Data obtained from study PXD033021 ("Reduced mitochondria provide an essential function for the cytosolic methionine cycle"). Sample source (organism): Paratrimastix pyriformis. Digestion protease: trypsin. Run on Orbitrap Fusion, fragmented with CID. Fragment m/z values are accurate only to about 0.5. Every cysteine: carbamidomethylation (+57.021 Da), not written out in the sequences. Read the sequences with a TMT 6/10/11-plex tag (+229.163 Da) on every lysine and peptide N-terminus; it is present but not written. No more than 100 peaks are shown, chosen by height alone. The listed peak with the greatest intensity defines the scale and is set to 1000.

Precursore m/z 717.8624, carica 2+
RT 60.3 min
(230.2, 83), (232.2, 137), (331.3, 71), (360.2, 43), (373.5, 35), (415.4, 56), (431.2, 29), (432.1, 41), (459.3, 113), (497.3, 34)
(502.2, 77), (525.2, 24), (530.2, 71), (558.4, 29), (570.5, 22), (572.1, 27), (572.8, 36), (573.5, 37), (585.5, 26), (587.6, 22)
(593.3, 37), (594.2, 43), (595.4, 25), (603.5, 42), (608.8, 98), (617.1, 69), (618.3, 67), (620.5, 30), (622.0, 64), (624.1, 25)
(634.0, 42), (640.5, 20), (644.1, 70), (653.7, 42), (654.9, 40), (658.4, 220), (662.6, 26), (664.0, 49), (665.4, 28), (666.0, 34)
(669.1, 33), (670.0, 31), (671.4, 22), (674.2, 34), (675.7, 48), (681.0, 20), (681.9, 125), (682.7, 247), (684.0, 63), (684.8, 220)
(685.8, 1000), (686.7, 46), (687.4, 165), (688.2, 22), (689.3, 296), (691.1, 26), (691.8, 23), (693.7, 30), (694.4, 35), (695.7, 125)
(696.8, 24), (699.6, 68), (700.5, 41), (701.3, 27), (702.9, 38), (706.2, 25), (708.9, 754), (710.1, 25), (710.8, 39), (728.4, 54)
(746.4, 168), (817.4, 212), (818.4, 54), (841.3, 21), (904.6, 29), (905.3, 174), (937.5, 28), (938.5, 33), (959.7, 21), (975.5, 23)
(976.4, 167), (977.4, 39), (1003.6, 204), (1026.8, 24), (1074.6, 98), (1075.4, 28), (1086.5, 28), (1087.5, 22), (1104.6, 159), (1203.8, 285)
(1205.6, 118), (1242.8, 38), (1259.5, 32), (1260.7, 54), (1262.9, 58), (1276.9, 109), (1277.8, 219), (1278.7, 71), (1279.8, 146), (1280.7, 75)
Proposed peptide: TQASEAWAEGR [99%]
Formula: C58[13C]4H96N17[15N]O21 | Monoisotopic mass: 1433.7102 Da | Precursor mass error: +0.0 ppm | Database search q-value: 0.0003 | Organism: Paratrimastix pyriformis | Order taken from the database: S4-E5
Annotated peaks:
* 232.2 = y2
* 689.3 = y6
* 905.3 = y8
* 976.4 = y9
* 1104.6 = y10
* 331.3 = b1
* 459.3 = b2
* 530.2 = b3
* 746.4 = b5
* 817.4 = b6
* 1003.6 = b7
* 1074.6 = b8
* 1260.7 = b10
* 671.4 = y6-18
* 1086.5 = y10-18
* 728.4 = b5-18
* 431.2 = a2
* 975.5 = a7
* 708.9 = precursor-18(2+)
* 977.4 = y9 M+1
* 1075.4 = b8 M+1